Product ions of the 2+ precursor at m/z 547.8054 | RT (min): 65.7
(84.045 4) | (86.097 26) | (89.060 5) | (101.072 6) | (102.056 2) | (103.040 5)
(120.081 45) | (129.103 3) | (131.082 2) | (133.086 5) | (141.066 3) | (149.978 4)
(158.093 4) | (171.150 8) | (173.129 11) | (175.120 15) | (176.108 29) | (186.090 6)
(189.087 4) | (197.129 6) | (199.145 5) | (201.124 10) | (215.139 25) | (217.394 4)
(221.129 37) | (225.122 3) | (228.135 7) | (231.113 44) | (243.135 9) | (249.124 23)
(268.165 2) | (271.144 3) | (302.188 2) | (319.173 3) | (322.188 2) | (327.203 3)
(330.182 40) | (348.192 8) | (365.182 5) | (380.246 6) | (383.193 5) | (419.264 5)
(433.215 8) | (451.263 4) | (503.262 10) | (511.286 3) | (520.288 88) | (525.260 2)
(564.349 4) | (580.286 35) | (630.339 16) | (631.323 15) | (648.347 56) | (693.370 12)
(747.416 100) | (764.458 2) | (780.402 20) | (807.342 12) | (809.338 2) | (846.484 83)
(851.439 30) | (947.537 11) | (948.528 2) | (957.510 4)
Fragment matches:
m/z 175.120: y1
m/z 322.188: y2
m/z 520.288: y4
m/z 648.347: y5
m/z 747.416: y6
m/z 846.484: y7
m/z 947.537: y8
m/z 249.124: b2
m/z 348.192: b3
m/z 158.093: y1-NH3
m/z 503.262: y4-NH3
m/z 630.339: y5-H2O
m/z 631.323: y5-NH3
m/z 231.113: b2-H2O
m/z 330.182: b3-H2O
m/z 221.129: a2
m/z 171.150: int. VV-CO
m/z 173.129: int. TV-CO
m/z 199.145: int. VV
m/z 201.124: int. TV
m/z 228.135: int. VQ
m/z 327.203: int. VVQ
m/z 84.045: imm(Q-NH3)
m/z 101.072: imm(Q)
m/z 120.081: imm(F)
Possible peptides: {"FTVVQPTFR": "high"}
Mods: none; Formula: C52H79N13O13; Calculated mass: 1093.5920 Da; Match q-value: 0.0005; Source protein: tRNA-splicing endonuclease subunit Sen2 (TSEN2, Q8NCE0); Organism: Homo sapiens; Order taken from the database: P6-T7

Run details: Organism: Homo sapiens. The sample: extract: MHC class I immunoprecipitated peptides. The workflow contained no protease digestion step. Note that the instrument was orbitrap.